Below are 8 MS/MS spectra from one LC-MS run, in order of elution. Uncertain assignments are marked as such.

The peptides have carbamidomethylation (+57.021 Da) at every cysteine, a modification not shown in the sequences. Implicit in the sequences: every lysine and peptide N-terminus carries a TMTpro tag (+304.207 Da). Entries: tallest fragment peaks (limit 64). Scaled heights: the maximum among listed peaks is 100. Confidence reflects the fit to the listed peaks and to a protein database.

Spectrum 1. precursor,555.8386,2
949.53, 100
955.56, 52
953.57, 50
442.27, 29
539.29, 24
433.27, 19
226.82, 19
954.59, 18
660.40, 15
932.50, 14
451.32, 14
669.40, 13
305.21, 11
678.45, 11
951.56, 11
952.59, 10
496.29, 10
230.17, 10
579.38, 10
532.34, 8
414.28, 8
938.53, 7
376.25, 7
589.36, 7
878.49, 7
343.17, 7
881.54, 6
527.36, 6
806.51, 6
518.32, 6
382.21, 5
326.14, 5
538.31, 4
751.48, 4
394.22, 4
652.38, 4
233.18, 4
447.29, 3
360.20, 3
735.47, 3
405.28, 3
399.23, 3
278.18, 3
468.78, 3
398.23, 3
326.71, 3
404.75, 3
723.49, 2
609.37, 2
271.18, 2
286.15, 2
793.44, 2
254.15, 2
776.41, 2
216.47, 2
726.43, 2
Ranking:
- HLPVGQR, 0.85
- none of these, 0.15
Labelled peaks:
949.53, 100 "n/a"
955.56, 52 "n/a"
953.57, 50 "n/a"
442.27, 29 "b1"
539.29, 24 "y5-NH3"
433.27, 19 "n/a"
226.82, 19 "n/a"
954.59, 18 "n/a"
660.40, 15 "n/a"
932.50, 14 "n/a"
451.32, 14 "n/a"
669.40, 13 "y6"
305.21, 11 "intact tag"
678.45, 11 "n/a"
951.56, 11 "n/a"
952.59, 10 "n/a"
496.29, 10 "n/a"
230.17, 10 "n/a"
579.38, 10 "n/a"
532.34, 8 "n/a"
414.28, 8 "a1"
938.53, 7 "n/a"
376.25, 7 "n/a"
589.36, 7 "n/a"
878.49, 7 "n/a"
343.17, 7 "y3-NH3"
881.54, 6 "n/a"
527.36, 6 "a2"
806.51, 6 "n/a"
518.32, 6 "n/a"
382.21, 5 "n/a"
326.14, 5 "n/a"
538.31, 4 "n/a"
751.48, 4 "b4"
394.22, 4 "n/a"
652.38, 4 "y6-NH3"
233.18, 4 "n/a"
447.29, 3 "n/a"
360.20, 3 "y3"
735.47, 3 "n/a"
405.28, 3 "n/a"
399.23, 3 "n/a"
278.18, 3 "n/a"
468.78, 3 "b6^2"
398.23, 3 "n/a"
326.71, 3 "n/a"
404.75, 3 "b5^2"
723.49, 2 "n/a"
609.37, 2 "n/a"
271.18, 2 "n/a"
286.15, 2 "y2-NH3"
793.44, 2 "n/a"
254.15, 2 "n/a"
776.41, 2 "n/a"
216.47, 2 "n/a"
726.43, 2 "n/a"

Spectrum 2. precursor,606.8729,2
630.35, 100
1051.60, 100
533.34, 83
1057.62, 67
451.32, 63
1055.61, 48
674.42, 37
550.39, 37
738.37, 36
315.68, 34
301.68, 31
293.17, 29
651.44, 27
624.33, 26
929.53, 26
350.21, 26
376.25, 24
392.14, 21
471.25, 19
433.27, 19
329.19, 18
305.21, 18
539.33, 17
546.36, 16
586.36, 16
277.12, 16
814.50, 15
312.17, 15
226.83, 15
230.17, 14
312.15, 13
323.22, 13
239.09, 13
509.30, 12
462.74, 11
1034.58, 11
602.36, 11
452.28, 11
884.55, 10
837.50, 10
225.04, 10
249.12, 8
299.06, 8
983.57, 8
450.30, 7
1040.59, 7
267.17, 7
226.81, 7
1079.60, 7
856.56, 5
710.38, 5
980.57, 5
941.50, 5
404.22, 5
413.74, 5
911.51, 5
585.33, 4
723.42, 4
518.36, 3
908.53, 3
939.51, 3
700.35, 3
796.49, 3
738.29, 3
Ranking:
- AGIQPIPGR, 0.90
Labelled peaks:
630.35, 100 "n/a"
1051.60, 100 "n/a"
533.34, 83 "n/a"
1057.62, 67 "n/a"
451.32, 63 "n/a"
1055.61, 48 "n/a"
674.42, 37 "b4"
550.39, 37 "n/a"
738.37, 36 "n/a"
315.68, 34 "n/a"
301.68, 31 "n/a"
293.17, 29 "n/a"
651.44, 27 "n/a"
624.33, 26 "n/a"
929.53, 26 "n/a"
350.21, 26 "n/a"
376.25, 24 "b1"
392.14, 21 "n/a"
471.25, 19 "n/a"
433.27, 19 "b2"
329.19, 18 "y3"
305.21, 18 "intact tag"
539.33, 17 "y5"
546.36, 16 "b3"
586.36, 16 "n/a"
277.12, 16 "n/a"
814.50, 15 "n/a"
312.17, 15 "y3-NH3"
226.83, 15 "n/a"
230.17, 14 "n/a"
312.15, 13 "n/a"
323.22, 13 "n/a"
239.09, 13 "n/a"
509.30, 12 "n/a"
462.74, 11 "n/a"
1034.58, 11 "n/a"
602.36, 11 "n/a"
452.28, 11 "n/a"
884.55, 10 "b6"
837.50, 10 "y8"
225.04, 10 "n/a"
249.12, 8 "n/a"
299.06, 8 "n/a"
983.57, 8 "n/a"
450.30, 7 "n/a"
1040.59, 7 "n/a"
267.17, 7 "n/a"
226.81, 7 "n/a"
1079.60, 7 "n/a"
856.56, 5 "a6"
710.38, 5 "n/a"
980.57, 5 "n/a"
941.50, 5 "n/a"
404.22, 5 "n/a"
413.74, 5 "n/a"
911.51, 5 "n/a"
585.33, 4 "n/a"
723.42, 4 "n/a"
518.36, 3 "a3"
908.53, 3 "n/a"
939.51, 3 "n/a"
700.35, 3 "n/a"
796.49, 3 "n/a"
738.29, 3 "n/a"

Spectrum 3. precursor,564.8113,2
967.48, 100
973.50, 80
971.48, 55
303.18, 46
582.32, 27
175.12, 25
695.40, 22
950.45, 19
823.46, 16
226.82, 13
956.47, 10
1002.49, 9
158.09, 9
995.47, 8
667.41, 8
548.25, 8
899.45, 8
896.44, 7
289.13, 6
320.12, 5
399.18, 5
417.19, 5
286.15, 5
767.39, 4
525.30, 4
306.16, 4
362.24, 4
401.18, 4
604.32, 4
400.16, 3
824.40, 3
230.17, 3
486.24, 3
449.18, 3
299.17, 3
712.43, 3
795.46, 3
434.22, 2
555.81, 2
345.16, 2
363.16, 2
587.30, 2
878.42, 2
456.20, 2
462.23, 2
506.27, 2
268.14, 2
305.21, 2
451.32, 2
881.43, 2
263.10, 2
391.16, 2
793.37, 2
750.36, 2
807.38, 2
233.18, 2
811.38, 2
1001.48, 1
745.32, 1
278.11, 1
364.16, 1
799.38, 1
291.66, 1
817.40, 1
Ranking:
- GYGLQMR, 0.99
Labelled peaks:
967.48, 100 "n/a"
973.50, 80 "n/a"
971.48, 55 "n/a"
303.18, 46 "n/a"
582.32, 27 "b3"
175.12, 25 "y1"
695.40, 22 "b4"
950.45, 19 "n/a"
823.46, 16 "b5"
226.82, 13 "n/a"
956.47, 10 "n/a"
1002.49, 9 "n/a"
158.09, 9 "y1-NH3"
995.47, 8 "n/a"
667.41, 8 "a4"
548.25, 8 "n/a"
899.45, 8 "n/a"
896.44, 7 "n/a"
289.13, 6 "y2-NH3"
320.12, 5 "n/a"
399.18, 5 "n/a"
417.19, 5 "y3-NH3"
286.15, 5 "n/a"
767.39, 4 "y6"
525.30, 4 "b2"
306.16, 4 "y2"
362.24, 4 "b1"
401.18, 4 "n/a"
604.32, 4 "y5"
400.16, 3 "n/a"
824.40, 3 "n/a"
230.17, 3 "n/a"
486.24, 3 "n/a"
449.18, 3 "n/a"
299.17, 3 "internal GLQ"
712.43, 3 "n/a"
795.46, 3 "a5"
434.22, 2 "y3"
555.81, 2 "prec-H2O^2"
345.16, 2 "n/a"
363.16, 2 "n/a"
587.30, 2 "y5-NH3"
878.42, 2 "n/a"
456.20, 2 "n/a"
462.23, 2 "internal YGLQ"
506.27, 2 "n/a"
268.14, 2 "n/a"
305.21, 2 "intact tag"
451.32, 2 "n/a"
881.43, 2 "n/a"
263.10, 2 "n/a"
391.16, 2 "n/a"
793.37, 2 "n/a"
750.36, 2 "y6-NH3"
807.38, 2 "n/a"
233.18, 2 "n/a"
811.38, 2 "n/a"
1001.48, 1 "n/a"
745.32, 1 "n/a"
278.11, 1 "n/a"
364.16, 1 "n/a"
799.38, 1 "n/a"
291.66, 1 "n/a"
817.40, 1 "n/a"

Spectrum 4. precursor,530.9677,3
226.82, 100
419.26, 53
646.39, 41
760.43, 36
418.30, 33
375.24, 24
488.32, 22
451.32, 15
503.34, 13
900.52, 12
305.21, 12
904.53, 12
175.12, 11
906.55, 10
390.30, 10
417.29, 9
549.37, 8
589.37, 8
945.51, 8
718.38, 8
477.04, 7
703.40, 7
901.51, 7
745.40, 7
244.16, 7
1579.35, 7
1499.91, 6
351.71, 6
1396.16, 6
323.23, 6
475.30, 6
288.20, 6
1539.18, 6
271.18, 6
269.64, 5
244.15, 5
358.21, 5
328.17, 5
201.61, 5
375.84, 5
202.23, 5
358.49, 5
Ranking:
- NLNGQNGTISLR, 0.99
Labelled peaks:
226.82, 100 "n/a"
419.26, 53 "b1"
646.39, 41 "b3"
760.43, 36 "y7"
418.30, 33 "n/a"
375.24, 24 "y3"
488.32, 22 "y4"
451.32, 15 "n/a"
503.34, 13 "n/a"
900.52, 12 "n/a"
305.21, 12 "intact tag"
904.53, 12 "n/a"
175.12, 11 "y1"
906.55, 10 "n/a"
390.30, 10 "n/a"
417.29, 9 "n/a"
549.37, 8 "n/a"
589.37, 8 "y5"
945.51, 8 "b6"
718.38, 8 "n/a"
477.04, 7 "n/a"
703.40, 7 "b4"
901.51, 7 "n/a"
745.40, 7 "n/a"
244.16, 7 "n/a"
1579.35, 7 "n/a"
1499.91, 6 "n/a"
351.71, 6 "n/a"
1396.16, 6 "n/a"
323.23, 6 "n/a"
475.30, 6 "n/a"
288.20, 6 "y2"
1539.18, 6 "n/a"
271.18, 6 "y2-NH3"
269.64, 5 "n/a"
244.15, 5 "n/a"
358.21, 5 "y3-NH3"
328.17, 5 "n/a"
201.61, 5 "n/a"
375.84, 5 "n/a"
202.23, 5 "n/a"
358.49, 5 "n/a"

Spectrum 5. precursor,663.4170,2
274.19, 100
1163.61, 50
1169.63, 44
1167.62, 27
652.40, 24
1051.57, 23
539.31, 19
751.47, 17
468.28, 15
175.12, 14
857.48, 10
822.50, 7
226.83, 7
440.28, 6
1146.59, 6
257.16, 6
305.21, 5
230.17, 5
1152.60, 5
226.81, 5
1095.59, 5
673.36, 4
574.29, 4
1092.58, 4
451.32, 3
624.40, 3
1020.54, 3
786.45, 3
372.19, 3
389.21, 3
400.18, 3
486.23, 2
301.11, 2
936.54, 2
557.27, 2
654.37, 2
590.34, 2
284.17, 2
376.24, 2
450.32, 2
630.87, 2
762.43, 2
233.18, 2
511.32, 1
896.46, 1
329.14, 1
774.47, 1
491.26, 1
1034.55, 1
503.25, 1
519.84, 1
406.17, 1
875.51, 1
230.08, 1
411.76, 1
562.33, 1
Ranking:
- IDGIATK, 0.35
- GEVATLK, 0.10
- AVDALTK, 0.10
- none of these, 0.45
The evidence is split between these peptides.
Labelled peaks, taking the likeliest candidate:
274.19, 100 "n/a"
1163.61, 50 "n/a"
1169.63, 44 "n/a"
1167.62, 27 "n/a"
652.40, 24 "n/a"
1051.57, 23 "n/a"
539.31, 19 "n/a"
751.47, 17 "n/a"
468.28, 15 "n/a"
175.12, 14 "n/a"
857.48, 10 "n/a"
822.50, 7 "n/a"
226.83, 7 "n/a"
440.28, 6 "n/a"
1146.59, 6 "n/a"
257.16, 6 "n/a"
305.21, 5 "intact tag"
230.17, 5 "n/a"
1152.60, 5 "n/a"
226.81, 5 "n/a"
1095.59, 5 "n/a"
673.36, 4 "n/a"
574.29, 4 "n/a"
1092.58, 4 "n/a"
451.32, 3 "y1"
624.40, 3 "n/a"
1020.54, 3 "n/a"
786.45, 3 "n/a"
372.19, 3 "n/a"
389.21, 3 "n/a"
400.18, 3 "n/a"
486.23, 2 "n/a"
301.11, 2 "n/a"
936.54, 2 "n/a"
557.27, 2 "n/a"
654.37, 2 "n/a"
590.34, 2 "b3"
284.17, 2 "n/a"
376.24, 2 "n/a"
450.32, 2 "n/a"
630.87, 2 "n/a"
762.43, 2 "n/a"
233.18, 2 "n/a"
511.32, 1 "n/a"
896.46, 1 "n/a"
329.14, 1 "n/a"
774.47, 1 "b5"
491.26, 1 "n/a"
1034.55, 1 "n/a"
503.25, 1 "n/a"
519.84, 1 "n/a"
406.17, 1 "n/a"
875.51, 1 "b6"
230.08, 1 "n/a"
411.76, 1 "n/a"
562.33, 1 "n/a"
Likely also present: YAIVANDVR (2+), giving 175.12 -> y1, 274.19 -> y2, 389.21 -> y3, 503.25 -> y4, 539.31 -> b2, 574.29 -> y5, 652.40 -> b3, 673.36 -> y6, 751.47 -> b4, 786.45 -> y7, 822.50 -> b5, 857.48 -> y8, 936.54 -> b6, 1051.57 -> b7

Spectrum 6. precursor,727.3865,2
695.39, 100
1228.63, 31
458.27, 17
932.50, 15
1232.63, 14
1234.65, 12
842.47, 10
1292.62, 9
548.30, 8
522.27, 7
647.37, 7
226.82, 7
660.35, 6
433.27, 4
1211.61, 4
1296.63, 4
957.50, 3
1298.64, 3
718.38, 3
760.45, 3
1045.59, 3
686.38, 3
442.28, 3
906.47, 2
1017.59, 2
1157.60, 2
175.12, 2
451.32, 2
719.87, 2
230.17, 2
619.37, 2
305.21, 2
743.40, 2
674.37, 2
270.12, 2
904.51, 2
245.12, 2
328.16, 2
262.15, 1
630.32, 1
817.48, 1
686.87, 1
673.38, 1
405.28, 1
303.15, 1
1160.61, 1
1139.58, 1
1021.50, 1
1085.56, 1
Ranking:
- QDVLGDLM[Oxidation]SR, 0.99
Labelled peaks:
695.39, 100 "prec-CH4SO^2"
1228.63, 31 "n/a"
458.27, 17 "y4-CH4SO"
932.50, 15 "b6"
1232.63, 14 "n/a"
1234.65, 12 "n/a"
842.47, 10 "y8-CH4SO"
1292.62, 9 "n/a"
548.30, 8 "b2"
522.27, 7 "y4"
647.37, 7 "b3"
226.82, 7 "n/a"
660.35, 6 "n/a"
433.27, 4 "b1"
1211.61, 4 "n/a"
1296.63, 4 "n/a"
957.50, 3 "y9-CH4SO"
1298.64, 3 "n/a"
718.38, 3 "prec-H2O^2"
760.45, 3 "b4"
1045.59, 3 "b7"
686.38, 3 "n/a"
442.28, 3 "n/a"
906.47, 2 "y8"
1017.59, 2 "a7"
1157.60, 2 "n/a"
175.12, 2 "y1"
451.32, 2 "n/a"
719.87, 2 "n/a"
230.17, 2 "n/a"
619.37, 2 "a3"
305.21, 2 "intact tag"
743.40, 2 "y7-CH4SO"
674.37, 2 "n/a"
270.12, 2 "n/a"
904.51, 2 "a6"
245.12, 2 "y2-NH3"
328.16, 2 "n/a"
262.15, 1 "y2"
630.32, 1 "y6-CH4SO"
817.48, 1 "b5"
686.87, 1 "n/a"
673.38, 1 "n/a"
405.28, 1 "a1"
303.15, 1 "n/a"
1160.61, 1 "n/a"
1139.58, 1 "n/a"
1021.50, 1 "y9"
1085.56, 1 "n/a"

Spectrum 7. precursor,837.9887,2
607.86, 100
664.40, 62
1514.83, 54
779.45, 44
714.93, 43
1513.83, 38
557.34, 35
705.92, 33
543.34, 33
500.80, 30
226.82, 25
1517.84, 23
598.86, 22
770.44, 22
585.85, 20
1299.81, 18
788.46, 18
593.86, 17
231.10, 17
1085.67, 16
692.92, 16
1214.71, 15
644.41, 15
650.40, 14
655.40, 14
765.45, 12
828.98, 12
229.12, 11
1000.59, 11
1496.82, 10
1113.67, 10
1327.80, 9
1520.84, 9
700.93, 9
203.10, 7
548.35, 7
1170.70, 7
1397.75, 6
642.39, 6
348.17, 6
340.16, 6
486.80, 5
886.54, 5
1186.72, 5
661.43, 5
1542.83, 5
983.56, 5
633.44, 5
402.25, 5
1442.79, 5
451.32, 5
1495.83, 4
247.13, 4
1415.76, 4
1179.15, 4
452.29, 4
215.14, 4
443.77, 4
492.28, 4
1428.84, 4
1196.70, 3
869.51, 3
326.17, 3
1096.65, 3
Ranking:
- SRLPQNITLTEV, 0.99
Labelled peaks:
607.86, 100 "b8^2"
664.40, 62 "b9^2"
1514.83, 54 "n/a"
779.45, 44 "b11^2"
714.93, 43 "b10^2"
1513.83, 38 "n/a"
557.34, 35 "b7^2"
705.92, 33 "b10-H2O^2"
543.34, 33 "n/a"
500.80, 30 "b6^2"
226.82, 25 "n/a"
1517.84, 23 "n/a"
598.86, 22 "b8-H2O^2"
770.44, 22 "b11-H2O^2"
585.85, 20 "n/a"
1299.81, 18 "a9"
788.46, 18 "n/a"
593.86, 17 "n/a"
231.10, 17 "internal TE"
1085.67, 16 "a7"
692.92, 16 "n/a"
1214.71, 15 "b8"
644.41, 15 "b3-NH3"
650.40, 14 "n/a"
655.40, 14 "b9-H2O^2"
765.45, 12 "n/a"
828.98, 12 "prec-H2O^2"
229.12, 11 "y2-H2O"
1000.59, 11 "b6"
1496.82, 10 "n/a"
1113.67, 10 "b7"
1327.80, 9 "b9"
1520.84, 9 "n/a"
700.93, 9 "n/a"
203.10, 7 "internal TE-CO"
548.35, 7 "b2"
1170.70, 7 "n/a"
1397.75, 6 "n/a"
642.39, 6 "n/a"
348.17, 6 "y3"
340.16, 6 "internal PQN"
486.80, 5 "n/a"
886.54, 5 "b5"
1186.72, 5 "a8"
661.43, 5 "b3"
1542.83, 5 "n/a"
983.56, 5 "b6-NH3"
633.44, 5 "a3"
402.25, 5 "n/a"
1442.79, 5 "n/a"
451.32, 5 "n/a"
1495.83, 4 "n/a"
247.13, 4 "y2"
1415.76, 4 "n/a"
1179.15, 4 "n/a"
452.29, 4 "n/a"
215.14, 4 "internal IT"
443.77, 4 "n/a"
492.28, 4 "b6-NH3^2"
1428.84, 4 "b10"
1196.70, 3 "b8-H2O"
869.51, 3 "b5-NH3"
326.17, 3 "n/a"
1096.65, 3 "b7-NH3"

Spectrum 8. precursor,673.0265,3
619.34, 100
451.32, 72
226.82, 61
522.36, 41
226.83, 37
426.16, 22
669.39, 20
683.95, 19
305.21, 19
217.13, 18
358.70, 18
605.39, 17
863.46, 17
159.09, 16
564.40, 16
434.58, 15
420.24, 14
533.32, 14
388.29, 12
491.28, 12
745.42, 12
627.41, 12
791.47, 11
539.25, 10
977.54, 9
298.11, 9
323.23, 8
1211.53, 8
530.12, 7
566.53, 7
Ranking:
- DAQPFIADWM[Oxidation]AK, 0.99
Labelled peaks:
619.34, 100 "b3"
451.32, 72 "y1"
226.82, 61 "n/a"
522.36, 41 "y2"
226.83, 37 "n/a"
426.16, 22 "n/a"
669.39, 20 "y3"
683.95, 19 "n/a"
305.21, 19 "intact tag"
217.13, 18 "n/a"
358.70, 18 "n/a"
605.39, 17 "y3-CH4SO"
863.46, 17 "b5"
159.09, 16 "imm W"
564.40, 16 "n/a"
434.58, 15 "n/a"
420.24, 14 "b1"
533.32, 14 "n/a"
388.29, 12 "n/a"
491.28, 12 "b2"
745.42, 12 "n/a"
627.41, 12 "n/a"
791.47, 11 "n/a"
539.25, 10 "n/a"
977.54, 9 "y6-CH4SO"
298.11, 9 "n/a"
323.23, 8 "n/a"
1211.53, 8 "n/a"
530.12, 7 "n/a"
566.53, 7 "n/a"

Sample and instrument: Enzyme: trypsin. MS used: Orbitrap Fusion Lumos.